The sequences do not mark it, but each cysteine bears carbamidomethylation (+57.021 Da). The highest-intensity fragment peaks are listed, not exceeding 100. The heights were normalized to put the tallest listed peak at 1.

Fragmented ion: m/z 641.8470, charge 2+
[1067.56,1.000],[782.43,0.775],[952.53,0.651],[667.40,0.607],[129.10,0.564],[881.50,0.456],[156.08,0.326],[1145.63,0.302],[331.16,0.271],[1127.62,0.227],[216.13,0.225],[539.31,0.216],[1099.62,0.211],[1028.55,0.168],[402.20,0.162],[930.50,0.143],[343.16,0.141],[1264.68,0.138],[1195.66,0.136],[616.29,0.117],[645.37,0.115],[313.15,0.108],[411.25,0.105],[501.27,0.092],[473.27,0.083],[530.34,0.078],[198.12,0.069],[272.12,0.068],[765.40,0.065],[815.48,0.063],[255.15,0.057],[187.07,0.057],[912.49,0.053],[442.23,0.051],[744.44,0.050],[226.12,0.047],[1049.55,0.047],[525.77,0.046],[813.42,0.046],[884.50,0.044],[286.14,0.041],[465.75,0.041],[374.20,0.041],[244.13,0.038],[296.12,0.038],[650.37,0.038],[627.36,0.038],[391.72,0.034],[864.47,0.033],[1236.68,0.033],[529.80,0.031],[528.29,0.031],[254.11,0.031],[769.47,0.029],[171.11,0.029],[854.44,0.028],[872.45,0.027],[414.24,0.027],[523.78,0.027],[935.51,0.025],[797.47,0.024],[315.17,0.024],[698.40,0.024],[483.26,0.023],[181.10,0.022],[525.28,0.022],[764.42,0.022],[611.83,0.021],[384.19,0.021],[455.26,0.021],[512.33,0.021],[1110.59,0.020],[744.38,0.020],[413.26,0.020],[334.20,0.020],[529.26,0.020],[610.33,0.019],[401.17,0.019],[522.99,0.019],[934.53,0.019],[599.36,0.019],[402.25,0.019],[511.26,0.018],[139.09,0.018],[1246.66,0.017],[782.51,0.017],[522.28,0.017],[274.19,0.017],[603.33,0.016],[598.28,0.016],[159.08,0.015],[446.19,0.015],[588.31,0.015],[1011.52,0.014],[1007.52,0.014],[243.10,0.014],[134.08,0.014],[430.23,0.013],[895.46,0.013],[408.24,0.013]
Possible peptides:
- SKDAVDKQRVH, 99%
Modified residues: none
Molecular formula: C53H91N19O18
Error: +0.4 ppm
Intensity explained: 73%
Protein's organism: Caenorhabditis elegans
Measured neutral mass: 1281.679 Da
Residues whose order the peaks leave open: none
What each peak is: 156.08 -> y1+, 255.15 -> y2+, 411.25 -> y3+, 539.31 -> y4+, 667.40 -> y5+, 334.20 -> y5++, 782.43 -> y6+, 391.72 -> y6++, 881.50 -> y7+, 952.53 -> y8+, 1067.56 -> y9+, 1195.66 -> y10+, 216.13 -> b2+, 331.16 -> b3+, 402.20 -> b4+, 501.27 -> b5+, 616.29 -> b6+, 872.45 -> b8+, 1028.55 -> b9+, 1127.62 -> b10+, 522.28 -> y4-NH3+, 650.37 -> y5-NH3+, 764.42 -> y6-H2O+, 765.40 -> y6-NH3+, 864.47 -> y7-NH3+, 934.53 -> y8-H2O+, 935.51 -> y8-NH3+, 1049.55 -> y9-H2O+, 525.28 -> y9-H2O++, 525.77 -> y9-NH3++, 198.12 -> b2-H2O+, 313.15 -> b3-H2O+, 384.19 -> b4-H2O+, 483.26 -> b5-H2O+, 598.28 -> b6-H2O+, 854.44 -> b8-H2O+, 1011.52 -> b9-NH3+, 1110.59 -> b10-NH3+, 374.20 -> a4+, 473.27 -> a5+, 1099.62 -> a10+, 159.08 -> int(DA-CO), 171.11 -> int(AV), 187.07 -> int(DA), 244.13 -> int(KD), 286.14 -> int(DAV), 315.17 -> int(KDA), 401.17 -> int(DAVD), 413.26 -> int(KQR), 414.24 -> int(KDAV), 512.33 -> int(KQRV), 528.29 -> int(DKQR)

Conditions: Origin (species): Caenorhabditis elegans. Conditions of this sample: strain: syp-4::ha(ie29); gfp::cosa-1(meIs8); genotype: HA-tagged SYP-4, GFP-tagged COSA-1; material: meiotic nuclei from germline; time: young adult (48 hours after L1); medium: peptone-enriched nematode growth medium with E. coli OP50; treatment: bait: anti-HA antibody (SYP-4::HA); extract: anti-HA immunoprecipitation, in-gel digestion. The proteins were cleaved with chymotrypsin.